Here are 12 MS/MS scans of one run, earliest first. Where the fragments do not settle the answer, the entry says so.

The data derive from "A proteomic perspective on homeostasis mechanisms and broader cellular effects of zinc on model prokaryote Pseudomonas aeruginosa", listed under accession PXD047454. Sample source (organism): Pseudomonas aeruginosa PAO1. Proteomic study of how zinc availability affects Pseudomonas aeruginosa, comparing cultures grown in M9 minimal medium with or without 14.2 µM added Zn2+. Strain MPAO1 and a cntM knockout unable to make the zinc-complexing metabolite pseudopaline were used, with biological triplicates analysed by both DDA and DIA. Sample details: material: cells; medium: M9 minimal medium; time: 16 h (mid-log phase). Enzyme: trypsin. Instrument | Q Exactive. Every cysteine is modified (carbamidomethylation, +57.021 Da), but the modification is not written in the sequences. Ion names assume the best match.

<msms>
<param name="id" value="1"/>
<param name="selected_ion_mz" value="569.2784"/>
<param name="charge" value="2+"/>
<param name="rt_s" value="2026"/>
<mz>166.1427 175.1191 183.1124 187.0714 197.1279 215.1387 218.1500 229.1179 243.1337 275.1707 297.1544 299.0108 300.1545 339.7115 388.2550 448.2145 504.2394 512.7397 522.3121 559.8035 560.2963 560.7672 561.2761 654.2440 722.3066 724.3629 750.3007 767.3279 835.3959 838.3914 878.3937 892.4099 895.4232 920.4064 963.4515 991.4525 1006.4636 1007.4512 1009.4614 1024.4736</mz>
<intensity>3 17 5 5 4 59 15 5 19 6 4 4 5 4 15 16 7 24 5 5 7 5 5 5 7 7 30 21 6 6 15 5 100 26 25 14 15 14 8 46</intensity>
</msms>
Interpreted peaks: 218.1500 -> y2+ +AK, 275.1707 -> y3+ +G, 388.2550 -> y4+ +L, 724.3629 -> y7+ +NAE[+21.9819], 895.4232 -> y9+ +GN, 448.2145 -> y9++, 1024.4736 -> y10+ +E, 512.7397 -> y10++, 243.1337 -> b2+ +LE, 300.1545 -> b3+ +G, 750.3007 -> b7+, 920.4064 -> b9+ +LG, 991.4525 -> b10+ +A, 878.3937 -> y9-NH3+, 1006.4636 -> y10-H2O+, 215.1387 -> a2+, 722.3066 -> a7+, 892.4099 -> a9+, 963.4515 -> a10+, 560.7672 -> p-NH3++, 187.0714 -> internal EG
Leading candidate: LEGNNAELGAK + a sodium ion in place of a proton (+21.982 Da) (site open)
Posterior probability: 0.90

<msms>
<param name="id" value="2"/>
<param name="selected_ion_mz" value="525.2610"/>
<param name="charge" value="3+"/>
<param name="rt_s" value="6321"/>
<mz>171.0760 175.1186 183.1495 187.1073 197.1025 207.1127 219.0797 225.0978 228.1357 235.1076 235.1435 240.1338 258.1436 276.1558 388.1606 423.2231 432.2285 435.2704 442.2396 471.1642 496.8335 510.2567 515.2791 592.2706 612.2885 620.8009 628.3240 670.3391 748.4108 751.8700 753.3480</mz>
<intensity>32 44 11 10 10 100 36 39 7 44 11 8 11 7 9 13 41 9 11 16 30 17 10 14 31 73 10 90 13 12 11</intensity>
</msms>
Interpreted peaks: 175.1186 -> y1+ +R, 435.2704 -> y3+ +IF, 748.4108 -> y6+ +QGQ, 620.8009 -> y10++, 670.3391 -> y11++ +V, 751.8700 -> y12++ +Y, 235.1076 -> b2+ +AY, 612.2885 -> y10-NH3++, 207.1127 -> a2+, 228.1357 -> internal VQ
Leading candidate: AYVQQVDQGQIFR, carrying a sodium ion in place of a proton (+21.982 Da) at an undetermined site
Posterior probability: 0.90

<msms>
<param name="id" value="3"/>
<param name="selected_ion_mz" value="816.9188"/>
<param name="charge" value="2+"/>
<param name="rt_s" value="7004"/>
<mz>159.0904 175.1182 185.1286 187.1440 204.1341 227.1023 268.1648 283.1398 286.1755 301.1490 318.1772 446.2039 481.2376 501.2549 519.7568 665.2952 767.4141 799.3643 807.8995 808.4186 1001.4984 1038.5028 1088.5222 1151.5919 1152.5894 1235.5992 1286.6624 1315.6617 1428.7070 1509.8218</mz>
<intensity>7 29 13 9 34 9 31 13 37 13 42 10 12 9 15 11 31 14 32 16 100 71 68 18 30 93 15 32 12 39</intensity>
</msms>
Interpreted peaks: 204.1341 -> y2+ +GK, 318.1772 -> y3+ +N, 481.2376 -> y4+ +Y, 1038.5028 -> b8+, 519.7568 -> b8++, 1151.5919 -> b9+ +I, 1428.7070 -> b11+ +YN, 301.1490 -> y3-NH3+, 807.8995 -> p-NH3++, 159.0904 -> W immonium, 1152.5894 -> b9+ iso1
Leading candidate: NQRPELWNIYNGK isolated at M+1
Posterior probability: 0.85

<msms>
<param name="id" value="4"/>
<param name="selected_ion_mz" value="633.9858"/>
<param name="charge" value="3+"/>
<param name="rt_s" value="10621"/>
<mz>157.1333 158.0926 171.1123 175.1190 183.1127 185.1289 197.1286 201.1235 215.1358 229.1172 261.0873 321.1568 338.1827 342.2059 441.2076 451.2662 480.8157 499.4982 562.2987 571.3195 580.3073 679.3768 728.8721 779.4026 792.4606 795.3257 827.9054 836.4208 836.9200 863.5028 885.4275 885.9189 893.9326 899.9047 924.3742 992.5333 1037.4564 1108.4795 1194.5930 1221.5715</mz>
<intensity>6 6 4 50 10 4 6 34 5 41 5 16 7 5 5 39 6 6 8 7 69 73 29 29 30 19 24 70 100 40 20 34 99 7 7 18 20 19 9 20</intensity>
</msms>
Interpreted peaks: nothing assigned
Leading candidate: no peptide assigned

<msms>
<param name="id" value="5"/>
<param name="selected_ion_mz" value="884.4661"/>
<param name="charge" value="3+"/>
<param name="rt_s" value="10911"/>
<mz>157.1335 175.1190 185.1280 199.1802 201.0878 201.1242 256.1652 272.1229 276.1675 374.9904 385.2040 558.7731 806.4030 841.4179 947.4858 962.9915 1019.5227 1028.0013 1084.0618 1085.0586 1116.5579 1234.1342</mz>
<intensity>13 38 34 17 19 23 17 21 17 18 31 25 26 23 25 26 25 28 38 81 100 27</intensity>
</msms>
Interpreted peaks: 175.1190 -> y1+ +R, 1116.5579 -> y10+, 558.7731 -> y10++, 962.9915 -> y17++, 1084.0618 -> y19++ +LE, 185.1280 -> b2+ +LA, 256.1652 -> b3+ +A, 385.2040 -> b4+ +E, 157.1335 -> a2+, 201.0878 -> internal AE, 201.1242 -> internal VT, 272.1229 -> internal AAE
Leading candidate: LAAEVLEMIGEHIKPGVTTEELDR isolated at M+1
Posterior probability: 0.90

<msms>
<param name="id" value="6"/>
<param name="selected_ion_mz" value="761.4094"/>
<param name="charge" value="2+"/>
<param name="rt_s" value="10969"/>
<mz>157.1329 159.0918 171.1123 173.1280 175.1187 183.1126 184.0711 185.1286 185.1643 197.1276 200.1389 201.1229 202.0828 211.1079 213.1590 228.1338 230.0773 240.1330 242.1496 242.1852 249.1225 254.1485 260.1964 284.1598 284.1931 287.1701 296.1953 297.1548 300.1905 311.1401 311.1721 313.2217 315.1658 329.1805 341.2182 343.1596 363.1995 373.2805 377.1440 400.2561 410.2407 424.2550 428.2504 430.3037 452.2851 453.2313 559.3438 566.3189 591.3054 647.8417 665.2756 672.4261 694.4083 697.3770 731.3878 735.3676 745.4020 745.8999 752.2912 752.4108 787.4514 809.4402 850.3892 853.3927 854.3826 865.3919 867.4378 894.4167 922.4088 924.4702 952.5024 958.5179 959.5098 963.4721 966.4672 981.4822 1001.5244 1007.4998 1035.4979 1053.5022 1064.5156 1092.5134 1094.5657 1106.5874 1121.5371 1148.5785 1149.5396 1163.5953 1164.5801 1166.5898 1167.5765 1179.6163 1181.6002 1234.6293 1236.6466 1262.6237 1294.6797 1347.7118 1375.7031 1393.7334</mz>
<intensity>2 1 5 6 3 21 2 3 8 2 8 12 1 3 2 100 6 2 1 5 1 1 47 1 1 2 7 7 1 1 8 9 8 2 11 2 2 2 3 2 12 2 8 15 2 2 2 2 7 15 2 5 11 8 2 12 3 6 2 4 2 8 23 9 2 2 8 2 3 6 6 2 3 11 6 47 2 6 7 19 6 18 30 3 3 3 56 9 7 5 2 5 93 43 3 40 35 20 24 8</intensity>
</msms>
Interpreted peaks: 260.1964 -> y2+ +LK, 373.2805 -> y3+ +I, 430.3037 -> y4+ +G, 559.3438 -> y5+ +E, 672.4261 -> y6+ +I, 787.4514 -> y7+ +D, 924.4702 -> y8+ +D[+21.9819], 981.4822 -> y9+ +G, 1094.5657 -> y10+ +L, 1181.6002 -> y11+ +S, 591.3054 -> y11++, 1294.6797 -> y12+ +I, 647.8417 -> y12++, 1393.7334 -> y13+ +V, 697.3770 -> y13++, 228.1338 -> b3+ +GAV, 341.2182 -> b4+ +I, 428.2504 -> b5+ +S, 735.3676 -> b8+ +LGD[+21.9819], 850.3892 -> b9+ +D, 963.4721 -> b10+ +I, 1092.5134 -> b11+ +E, 1149.5396 -> b12+ +G, 1262.6237 -> b13+ +I, 1375.7031 -> b14+ +L, 242.1852 -> y2-H2O+, 1163.5953 -> y11-H2O+, 1164.5801 -> y11-NH3+, 410.2407 -> b5-H2O+, 200.1389 -> a3+, 313.2217 -> a4+, 400.2561 -> a5+, 1064.5156 -> a11+, 1121.5371 -> a12+, 1234.6293 -> a13+, 1347.7118 -> a14+, 752.4108 -> p-H2O++, 171.1123 -> internal AV, 173.1280 -> internal IS-CO, 183.1126 -> internal IS-H2O, 185.1643 -> internal VI-CO, 201.1229 -> internal IS, 213.1590 -> internal VI, 300.1905 -> internal VIS
Leading candidate: GAVISLGDDIEGILK + a sodium ion in place of a proton (+21.982 Da) (site open)
Posterior probability: 0.90

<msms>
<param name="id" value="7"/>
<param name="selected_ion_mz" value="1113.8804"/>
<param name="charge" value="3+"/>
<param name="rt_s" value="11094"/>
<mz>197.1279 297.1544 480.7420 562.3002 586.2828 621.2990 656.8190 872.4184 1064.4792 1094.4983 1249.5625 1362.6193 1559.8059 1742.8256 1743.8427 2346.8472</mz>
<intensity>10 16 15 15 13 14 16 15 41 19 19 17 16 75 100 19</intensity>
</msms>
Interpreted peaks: 1064.4792 -> y8+, 1249.5625 -> y10+ +NA, 1362.6193 -> y11+ +I, 1742.8256 -> y15+, 297.1544 -> internal PAQ, 1743.8427 -> y15+ iso1
Leading candidate: EMPAQAPIFGGAAAAAAAPSPVINAPSWFNEER isolated at M+1
Posterior probability: 0.60

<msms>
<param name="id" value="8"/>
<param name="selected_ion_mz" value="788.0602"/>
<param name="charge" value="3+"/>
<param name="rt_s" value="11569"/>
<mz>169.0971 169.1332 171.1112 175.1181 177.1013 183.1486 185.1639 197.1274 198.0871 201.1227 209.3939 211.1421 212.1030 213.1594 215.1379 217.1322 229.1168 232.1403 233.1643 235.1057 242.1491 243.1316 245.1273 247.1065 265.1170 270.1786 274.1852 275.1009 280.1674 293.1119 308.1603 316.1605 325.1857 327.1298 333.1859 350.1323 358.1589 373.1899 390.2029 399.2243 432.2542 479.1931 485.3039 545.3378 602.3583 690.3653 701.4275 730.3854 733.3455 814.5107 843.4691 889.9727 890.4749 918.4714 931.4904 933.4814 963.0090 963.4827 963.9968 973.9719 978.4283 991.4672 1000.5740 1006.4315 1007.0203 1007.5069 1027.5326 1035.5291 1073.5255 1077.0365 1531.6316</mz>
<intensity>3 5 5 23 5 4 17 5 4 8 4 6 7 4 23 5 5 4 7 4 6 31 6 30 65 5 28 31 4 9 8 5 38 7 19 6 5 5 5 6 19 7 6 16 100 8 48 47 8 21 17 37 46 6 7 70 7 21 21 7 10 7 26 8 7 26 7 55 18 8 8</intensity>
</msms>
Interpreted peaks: 175.1181 -> y1+ +R, 232.1403 -> y2+ +G, 333.1859 -> y3+ +T, 432.2542 -> y4+ +V, 545.3378 -> y5+ +I, 602.3583 -> y6+ +G, 701.4275 -> y7+ +V, 814.5107 -> y8+ +L, 1000.5740 -> y10+ +GE, 889.9727 -> y17++, 933.4814 -> y18++ +S, 1007.0203 -> y19++ +F, 1035.5291 -> y20++ +G, 293.1119 -> b2+ +EY, 350.1323 -> b3+ +G, 316.1605 -> y3-NH3+, 275.1009 -> b2-H2O+, 479.1931 -> b4-H2O+, 1531.6316 -> b14-NH3+, 265.1170 -> a2+, 169.1332 -> internal PV-CO, 171.1112 -> internal GI, 185.1639 -> internal LV-CO, 197.1274 -> internal PV, 201.1227 -> internal VT, 213.1594 -> internal LV, 215.1379 -> internal EL-CO, 217.1322 -> internal FP-CO, 235.1057 -> internal FS, 243.1316 -> internal EL, 245.1273 -> internal FP, 270.1786 -> internal LVG, 399.2243 -> internal GELV, 890.4749 -> y17++ iso1
Leading candidate: EYGFSGFPVVEQGELVGIVTGR with a sodium ion in place of a proton (+21.982 Da); the site is not settled
Posterior probability: 0.90

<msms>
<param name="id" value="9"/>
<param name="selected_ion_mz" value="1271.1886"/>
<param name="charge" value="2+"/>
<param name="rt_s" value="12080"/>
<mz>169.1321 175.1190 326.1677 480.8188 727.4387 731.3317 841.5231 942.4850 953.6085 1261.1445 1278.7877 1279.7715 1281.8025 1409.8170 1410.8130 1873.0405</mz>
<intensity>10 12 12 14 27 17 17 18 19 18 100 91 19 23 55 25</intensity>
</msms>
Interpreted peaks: 175.1190 -> y1+ +R, 727.4387 -> y6+, 953.6085 -> y8+ +IL, 1278.7877 -> y11+ +PLD, 1409.8170 -> y12+ +M, 1410.8130 -> y12+ iso1
Leading candidate: AMVPVGNYEAVMPLDILPTQLLR isolated at M+1
Posterior probability: 0.60

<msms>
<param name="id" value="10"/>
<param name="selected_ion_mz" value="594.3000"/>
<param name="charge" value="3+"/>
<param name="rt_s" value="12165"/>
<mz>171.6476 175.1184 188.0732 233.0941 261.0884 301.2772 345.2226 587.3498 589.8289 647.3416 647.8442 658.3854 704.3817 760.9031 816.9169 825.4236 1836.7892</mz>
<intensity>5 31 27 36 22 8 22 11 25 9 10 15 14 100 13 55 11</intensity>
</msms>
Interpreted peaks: 175.1184 -> y1+ +R, 345.2226 -> y3+ +AV, 587.3498 -> y5+ +LE, 658.3854 -> y6+ +A, 647.3416 -> y12++, 760.9031 -> y14++ +NL, 825.4236 -> y15++ +E, 261.0884 -> b2+ +ME, 816.9169 -> y15-NH3++, 233.0941 -> a2+, 647.8442 -> y12++ iso1
Leading candidate: MENLDALVSQALEAVR with a sodium ion in place of a proton (+21.982 Da) (unlocalised)
Posterior probability: 0.40

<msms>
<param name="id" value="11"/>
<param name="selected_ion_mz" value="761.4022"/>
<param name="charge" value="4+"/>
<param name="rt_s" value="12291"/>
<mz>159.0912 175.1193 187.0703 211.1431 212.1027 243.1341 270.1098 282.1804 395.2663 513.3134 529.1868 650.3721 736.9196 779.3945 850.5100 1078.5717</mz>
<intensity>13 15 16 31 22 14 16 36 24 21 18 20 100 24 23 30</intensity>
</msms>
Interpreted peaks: 175.1193 -> y1+ +R, 513.3134 -> y5+, 650.3721 -> y6+ +H, 1078.5717 -> y9+ +WLE, 736.9196 -> y13++, 187.0703 -> b2+ +DA, 270.1098 -> b3-H2O+, 211.1431 -> internal IP, 212.1027 -> internal PN, 243.1341 -> internal LE, 282.1804 -> internal PLA, 395.2663 -> internal IPLA, 529.1868 -> internal PNSDD, 159.0912 -> W immonium
Leading candidate: DATLESVPNSDDVIIPLALWLEHGPALR isolated at M+1
Posterior probability: 0.45
Could also be: DATLESVPN[+0.9840]SDDVIIPLALWLEHGPALR - 0.10

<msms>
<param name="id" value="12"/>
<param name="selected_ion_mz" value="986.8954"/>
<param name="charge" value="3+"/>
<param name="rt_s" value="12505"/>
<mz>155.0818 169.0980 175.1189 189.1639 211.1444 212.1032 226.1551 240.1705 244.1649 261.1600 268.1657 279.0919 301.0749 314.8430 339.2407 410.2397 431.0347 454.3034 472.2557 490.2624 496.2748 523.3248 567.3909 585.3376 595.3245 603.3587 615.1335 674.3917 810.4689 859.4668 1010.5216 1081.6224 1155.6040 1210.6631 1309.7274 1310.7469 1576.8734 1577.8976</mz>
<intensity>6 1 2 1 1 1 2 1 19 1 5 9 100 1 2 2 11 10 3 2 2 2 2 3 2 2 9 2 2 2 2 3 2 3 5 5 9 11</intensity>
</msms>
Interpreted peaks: 244.1649 -> y2+ +PK, 454.3034 -> y4+ +PI, 567.3909 -> y5+ +L, 810.4689 -> y7+ +NE, 1081.6224 -> y10+ +ASL, 1210.6631 -> y11+ +E, 1309.7274 -> y12+ +V, 1576.8734 -> y15+ +PGI, 261.1600 -> b2+ +FI, 490.2624 -> b4+ +QT, 603.3587 -> b5+ +I, 674.3917 -> b6+ +A, 859.4668 -> b8+ +GQ, 1155.6040 -> b12+, 226.1551 -> y2-H2O+, 339.2407 -> y3-H2O+, 472.2557 -> b4-H2O+, 585.3376 -> b5-H2O+, 1010.5216 -> b10-NH3+, 268.1657 -> internal LPG, 410.2397 -> internal PAAGL, 496.2748 -> internal PGIVE, 523.3248 -> internal PAAGLL
Leading candidate: FIQTIAGQPAAGLLPGIVEASLNELPIPK isolated at M+1
Posterior probability: 0.99